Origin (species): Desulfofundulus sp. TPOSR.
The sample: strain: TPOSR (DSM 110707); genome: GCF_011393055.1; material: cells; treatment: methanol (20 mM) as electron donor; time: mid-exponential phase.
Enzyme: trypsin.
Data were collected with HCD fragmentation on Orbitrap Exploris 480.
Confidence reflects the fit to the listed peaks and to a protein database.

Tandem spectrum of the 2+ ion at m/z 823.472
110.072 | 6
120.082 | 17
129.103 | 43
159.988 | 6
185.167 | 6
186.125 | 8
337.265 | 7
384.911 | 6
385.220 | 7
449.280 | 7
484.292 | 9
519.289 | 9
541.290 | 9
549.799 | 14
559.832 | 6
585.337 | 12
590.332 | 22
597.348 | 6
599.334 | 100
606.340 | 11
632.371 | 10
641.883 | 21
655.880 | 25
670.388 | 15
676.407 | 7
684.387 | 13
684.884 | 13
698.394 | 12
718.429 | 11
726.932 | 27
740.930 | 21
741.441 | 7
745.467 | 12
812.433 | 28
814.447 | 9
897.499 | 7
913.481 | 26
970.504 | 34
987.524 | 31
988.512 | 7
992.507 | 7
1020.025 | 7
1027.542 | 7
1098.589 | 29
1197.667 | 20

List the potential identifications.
{"RIDVDVNTGKVIGLF": "secure, 99%"}

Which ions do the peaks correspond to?
m/z 449.280: y4
m/z 385.220: b3 +RID
m/z 484.292: b4 +V
m/z 698.394: b6 +DV
m/z 812.433: b7 +N
m/z 913.481: b8 +T
m/z 970.504: b9 +G
m/z 1098.589: b10 +K
m/z 549.799: b10++
m/z 1197.667: b11 +V
m/z 599.334: b11++
m/z 655.880: b12++ +I
m/z 684.387: b13++ +G
m/z 740.930: b14++ +L
m/z 541.290: b10-NH3++
m/z 590.332: b11-H2O++
m/z 670.388: a6
m/z 186.125: internal GK
m/z 120.082: imm(F)
m/z 684.884: b13++ isotope